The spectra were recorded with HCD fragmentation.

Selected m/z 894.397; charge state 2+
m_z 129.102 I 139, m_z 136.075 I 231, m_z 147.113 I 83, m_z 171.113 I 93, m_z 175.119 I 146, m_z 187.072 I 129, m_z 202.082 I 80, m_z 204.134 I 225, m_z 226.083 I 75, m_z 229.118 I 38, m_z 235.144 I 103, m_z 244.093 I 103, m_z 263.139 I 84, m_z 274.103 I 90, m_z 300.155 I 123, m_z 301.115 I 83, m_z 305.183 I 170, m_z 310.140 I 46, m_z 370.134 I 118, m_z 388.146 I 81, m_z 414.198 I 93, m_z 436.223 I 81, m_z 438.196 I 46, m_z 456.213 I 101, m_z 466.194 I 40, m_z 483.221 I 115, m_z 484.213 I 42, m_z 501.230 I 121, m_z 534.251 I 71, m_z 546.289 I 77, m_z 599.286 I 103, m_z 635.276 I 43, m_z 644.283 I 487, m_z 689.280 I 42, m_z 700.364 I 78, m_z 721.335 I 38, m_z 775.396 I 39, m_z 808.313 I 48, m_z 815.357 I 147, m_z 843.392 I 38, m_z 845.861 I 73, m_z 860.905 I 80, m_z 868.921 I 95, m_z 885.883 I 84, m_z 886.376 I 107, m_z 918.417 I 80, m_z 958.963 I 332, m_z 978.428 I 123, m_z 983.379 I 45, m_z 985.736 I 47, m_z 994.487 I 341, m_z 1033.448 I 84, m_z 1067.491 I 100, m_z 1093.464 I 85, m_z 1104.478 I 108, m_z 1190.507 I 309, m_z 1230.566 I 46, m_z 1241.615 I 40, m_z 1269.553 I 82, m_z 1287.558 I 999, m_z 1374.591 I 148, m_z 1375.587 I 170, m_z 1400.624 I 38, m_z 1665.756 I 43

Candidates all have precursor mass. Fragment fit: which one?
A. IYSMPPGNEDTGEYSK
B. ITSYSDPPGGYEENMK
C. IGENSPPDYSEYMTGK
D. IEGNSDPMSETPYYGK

Answer: C, IGENSPPDYSEYMTGK. Matched b and y ions stand at 2 for A, 2 for B, 15 for C and 8 for D.

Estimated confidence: 0.99
Marked peaks:
| m/z | ion |
|---|---|
| 147.113 | y1 |
| 204.134 | y2 |
| 305.183 | y3 |
| 436.223 | y4 |
| 599.286 | y5 |
| 815.357 | y7 |
| 978.428 | y8 |
| 1190.507 | y10 |
| 1287.558 | y11 |
| 644.283 | y11 2+ |
| 1374.591 | y12 |
| 171.113 | b2 |
| 300.155 | b3 |
| 414.198 | b4 |
| 501.230 | b5 |
| 129.102 | y1-H2O |
| 1269.553 | y11-H2O |
| 635.276 | y11-H2O 2+ |
| 483.221 | b5-H2O |
| 885.883 | p-NH3 2+ |
| 187.072 | internal GE |
| 202.082 | internal NS |
| 226.083 | internal EN-H2O |
| 244.093 | internal EN |
| 301.115 | internal GEN |
| 310.140 | internal PPD |
| 388.146 | internal GENS |
| 689.280 | internal PPDYSE |
| 136.075 | immonium Y |
| 1375.587 | y12 isotope |